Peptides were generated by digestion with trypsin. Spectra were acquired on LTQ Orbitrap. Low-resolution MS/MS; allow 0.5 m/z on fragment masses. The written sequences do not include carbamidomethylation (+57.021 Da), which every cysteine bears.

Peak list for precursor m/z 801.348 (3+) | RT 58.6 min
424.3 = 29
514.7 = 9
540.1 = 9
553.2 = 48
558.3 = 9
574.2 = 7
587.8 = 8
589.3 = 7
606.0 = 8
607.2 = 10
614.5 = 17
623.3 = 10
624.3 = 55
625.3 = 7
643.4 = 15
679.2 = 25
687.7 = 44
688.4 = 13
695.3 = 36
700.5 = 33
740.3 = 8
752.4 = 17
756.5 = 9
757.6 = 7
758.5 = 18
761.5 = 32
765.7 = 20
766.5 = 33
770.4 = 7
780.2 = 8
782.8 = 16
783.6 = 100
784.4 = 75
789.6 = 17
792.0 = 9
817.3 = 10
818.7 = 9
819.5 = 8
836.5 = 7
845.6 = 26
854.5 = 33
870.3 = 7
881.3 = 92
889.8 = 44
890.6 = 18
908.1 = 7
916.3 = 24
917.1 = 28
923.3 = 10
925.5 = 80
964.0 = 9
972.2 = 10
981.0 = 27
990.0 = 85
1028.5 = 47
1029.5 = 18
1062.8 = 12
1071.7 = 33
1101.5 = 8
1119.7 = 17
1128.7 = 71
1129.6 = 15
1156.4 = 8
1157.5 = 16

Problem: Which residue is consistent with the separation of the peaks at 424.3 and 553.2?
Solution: Between the peaks lies a gap of 128.9, matching glutamate (E), for which the residue mass is 129.0.

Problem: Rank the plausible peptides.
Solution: EAEEVDKNSGDAEFDAAAEYNK
Probability correct: 0.99

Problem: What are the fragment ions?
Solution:
- 424.3: y3
- 553.2: y4
- 558.3: b5
- 587.8: b11(2+)
- 623.3: b12(2+)
- 624.3: y5
- 625.3: y5 M+1
- 687.7: b13(2+)
- 695.3: y6
- 752.4: b14-18(2+) or y21-18(3+)
- 758.5: y21(3+)
- 761.5: b14(2+)
- 766.5: y7
- 818.7: b15(2+)
- 845.6: b16-18(2+)
- 854.5: b16(2+)
- 881.3: y8
- 889.8: b17(2+)
- 923.3: y17(2+)
- 925.5: b18(2+)
- 981.0: b19-18(2+)
- 990.0: b19(2+)
- 1028.5: y9
- 1029.5: y9 M+1
- 1071.7: b20(2+)
- 1101.5: y20(2+)
- 1128.7: b21(2+)
- 1157.5: y10

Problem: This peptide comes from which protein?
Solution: Monothiol glutaredoxin-7 (GRX7, P38068), residues 72 to 93.

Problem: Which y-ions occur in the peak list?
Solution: y3, y4, y5, y6, y7, y8, y9, y10, y17, y20 and y21.

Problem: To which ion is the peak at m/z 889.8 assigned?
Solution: m/z 889.8 is assigned as b17(2+), that is, the first 17 residues (EAEEVDKNSGDAEFDAA), charge 2+.

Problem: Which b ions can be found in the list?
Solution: b5, b11, b12, b13, b14, b15, b16, b17, b18, b19, b20 and b21.